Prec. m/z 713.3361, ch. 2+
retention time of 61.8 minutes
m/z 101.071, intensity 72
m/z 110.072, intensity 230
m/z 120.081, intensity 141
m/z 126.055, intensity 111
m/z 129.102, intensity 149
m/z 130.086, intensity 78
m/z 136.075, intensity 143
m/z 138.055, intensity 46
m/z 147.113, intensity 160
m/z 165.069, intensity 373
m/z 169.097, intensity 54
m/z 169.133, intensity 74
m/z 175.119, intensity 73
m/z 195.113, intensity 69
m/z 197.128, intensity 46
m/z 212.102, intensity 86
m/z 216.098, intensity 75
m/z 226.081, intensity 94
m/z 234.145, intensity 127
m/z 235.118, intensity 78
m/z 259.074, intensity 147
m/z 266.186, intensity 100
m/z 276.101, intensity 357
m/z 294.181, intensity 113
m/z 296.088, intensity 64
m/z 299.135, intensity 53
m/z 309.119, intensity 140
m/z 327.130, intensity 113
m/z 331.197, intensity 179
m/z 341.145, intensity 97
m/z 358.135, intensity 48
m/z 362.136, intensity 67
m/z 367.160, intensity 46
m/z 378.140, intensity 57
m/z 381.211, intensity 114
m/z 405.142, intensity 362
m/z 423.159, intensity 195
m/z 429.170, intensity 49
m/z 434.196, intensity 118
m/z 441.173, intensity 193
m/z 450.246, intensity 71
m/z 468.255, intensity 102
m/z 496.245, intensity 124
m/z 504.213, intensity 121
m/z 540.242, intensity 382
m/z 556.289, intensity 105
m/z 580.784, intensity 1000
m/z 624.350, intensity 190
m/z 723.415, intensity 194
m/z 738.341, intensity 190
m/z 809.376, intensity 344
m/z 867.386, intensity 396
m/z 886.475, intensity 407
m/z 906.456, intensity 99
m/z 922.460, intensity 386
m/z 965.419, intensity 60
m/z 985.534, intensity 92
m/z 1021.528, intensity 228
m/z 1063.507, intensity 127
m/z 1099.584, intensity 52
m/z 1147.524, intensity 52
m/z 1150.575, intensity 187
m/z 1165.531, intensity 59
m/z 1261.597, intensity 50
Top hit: M(ox)QEVLANQDFSK 99%
Elemental formula: C60H96N16O22S
Calculated monoisotopic mass: 1424.6606 Da
Bonds covered: 9 of 11
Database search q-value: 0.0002
Residues the ladder does not order: M1-Q2, N7-Q8
Annotation:
* 101.071 = imm. Q
* 120.081 = imm. F
* 129.102 = y_1-H2O
* 130.086 = y_1-NH3
* 147.113 = y_1
* 212.102 = b_2-CH4SO
* 234.145 = y_2
* 259.074 = b_2-NH3
* 276.101 = b_2
* 341.145 = b_3-CH4SO
* 358.135 = int(NQD)
* 381.211 = y_3
* 405.142 = b_3
* 429.170 = int(ANQD)
* 496.245 = y_4
* 504.213 = b_4
* 738.341 = y_6
* 809.376 = y_7
* 922.460 = y_8
* 1021.528 = y_9
* 1150.575 = y_10
* 1261.597 = y_11-NH3

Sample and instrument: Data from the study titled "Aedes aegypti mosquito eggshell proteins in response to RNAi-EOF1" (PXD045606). In terms of species, the sample is from Aedes aegypti aegypti. Sample conditions: material: eggshell from mature ovarian follicles; extract: 6 M guanidine hydrochloride extraction, gel band; time: 4 days after blood meal. Protease used: trypsin. The instrument used was Q Exactive Plus.